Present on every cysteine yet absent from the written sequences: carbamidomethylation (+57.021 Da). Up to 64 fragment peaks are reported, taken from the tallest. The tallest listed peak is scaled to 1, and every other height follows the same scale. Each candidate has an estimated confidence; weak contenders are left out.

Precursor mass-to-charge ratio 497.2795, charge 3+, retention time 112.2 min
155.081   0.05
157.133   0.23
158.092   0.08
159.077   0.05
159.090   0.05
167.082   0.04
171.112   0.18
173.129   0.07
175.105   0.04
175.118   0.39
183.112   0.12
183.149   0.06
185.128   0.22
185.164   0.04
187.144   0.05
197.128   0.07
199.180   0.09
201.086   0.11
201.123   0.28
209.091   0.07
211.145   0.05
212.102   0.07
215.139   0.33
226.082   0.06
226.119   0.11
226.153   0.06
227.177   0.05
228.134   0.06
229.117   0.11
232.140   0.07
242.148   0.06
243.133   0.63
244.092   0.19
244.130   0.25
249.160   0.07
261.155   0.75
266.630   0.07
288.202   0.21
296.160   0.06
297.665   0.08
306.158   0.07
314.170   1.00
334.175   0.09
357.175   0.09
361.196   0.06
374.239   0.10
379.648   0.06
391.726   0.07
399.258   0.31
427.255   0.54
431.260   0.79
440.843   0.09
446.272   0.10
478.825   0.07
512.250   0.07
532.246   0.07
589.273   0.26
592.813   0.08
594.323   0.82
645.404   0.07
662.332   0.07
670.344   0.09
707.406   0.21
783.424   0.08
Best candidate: IEALIDQLYGINK (99%)
PTMs: none | Elemental formula: C68H112N16O21 | Intensity explained: 71% | Bonds covered: 8 of 12 | Source protein: RNA polymerase sigma factor RpoD (rpoD, Q5LSL7) | Taxon: Ruegeria pomeroyi | Neutral mass: 1488.817 Da | Order not fixed by the main ion series: I1-E2, I5-Q7, N12-K13
Assignments:
- 314.170: b3
- 594.323: y5
- 431.260: y4
- 261.155: y2
- 243.133: b2
- 427.255: b4
- 215.139: a2
- 399.258: a4
- 201.123: int. ID-CO
- 244.130: y2-NH3
- 157.133: int. AL-CO
- 185.128: int. AL
- 707.406: y6
- 244.092: int. DQ
- 171.112: int. GI
- 201.086: int. EA
- 229.117: int. ID
- 374.239: y3
- 334.175: int. LYG
- 199.180: int. LI-CO
- 357.175: int. IDQ
- 297.665: y5 2+
- 783.424: b7
- 228.134: int. IN
- 242.148: int. QL
- 296.160: b3-H2O
- 227.177: int. LI

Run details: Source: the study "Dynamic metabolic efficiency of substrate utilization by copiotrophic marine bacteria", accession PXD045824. Organisms in this study: Alteromonas macleodii and Ruegeria pomeroyi DSS-3. Experimental condition: strain: DSS-3; material: cells; medium: acetate. The proteins underwent trypsin digestion. Which instrument? Orbitrap Fusion.